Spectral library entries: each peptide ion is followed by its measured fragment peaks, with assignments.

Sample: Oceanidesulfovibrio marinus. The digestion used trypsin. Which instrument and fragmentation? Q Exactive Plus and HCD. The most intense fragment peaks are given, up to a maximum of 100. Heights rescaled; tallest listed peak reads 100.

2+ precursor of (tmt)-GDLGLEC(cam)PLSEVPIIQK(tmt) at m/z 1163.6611
173.150 3
175.156 2
176.159 5
183.149 4 int. PL-CO
188.159 2
211.144 5 int. PL
220.371 6
230.170 65 intact tag
248.180 2
287.191 4 b1
290.893 2
291.018 2
291.050 2
301.243 12
304.217 2
305.201 2
313.242 2
329.238 24
330.270 2
359.249 2 y1-NH3
375.272 2
376.275 100 y1
389.146 2
402.218 34 b2
429.303 2
452.286 2 int. PIIQ
457.297 22
487.311 4 a3
491.302 16
504.334 32 y2
515.302 13 b3
572.323 11 b4
592.365 4
592.812 2
604.386 10
617.418 24 y3
620.360 11
650.351 2
657.413 6 a5
685.408 16 b5
691.845 2
706.410 2
715.415 3
733.429 24
734.400 14
786.456 3 a6
814.450 30 b6
820.452 6
826.552 2
827.555 72 y5
848.448 39
883.470 4
926.623 13 y6
945.500 2
946.489 7 a7
961.539 6
974.481 26 b7
1030.581 3
1055.666 6 y7
1058.581 8
1085.575 2
1121.572 12
1141.130 2
1142.700 10 y8
1146.604 2
1154.651 9 precursor-H2O++
1155.104 27
1156.623 3 a9
1177.656 2
1184.615 7 b9
1205.652 7
1255.781 2 y9
1268.640 11
1271.649 4 b10
1352.834 18 y10
1365.683 3
1381.729 2
1382.692 3 b11-H2O
1400.692 14 b11
1471.770 2 a12
1478.774 18
1499.762 26 b12
1512.862 10 y11
1592.822 4
1593.802 11
1641.910 5 y12
1706.872 3
1709.902 4 b14
1722.839 3
1812.005 3 y14
1822.979 4 b15
1869.933 2
1870.908 3
1925.096 2 y15
1926.104 3 y15 iso1
1950.951 8
1997.986 2
2098.103 2
2168.138 5
2169.143 8
Certainty: near certain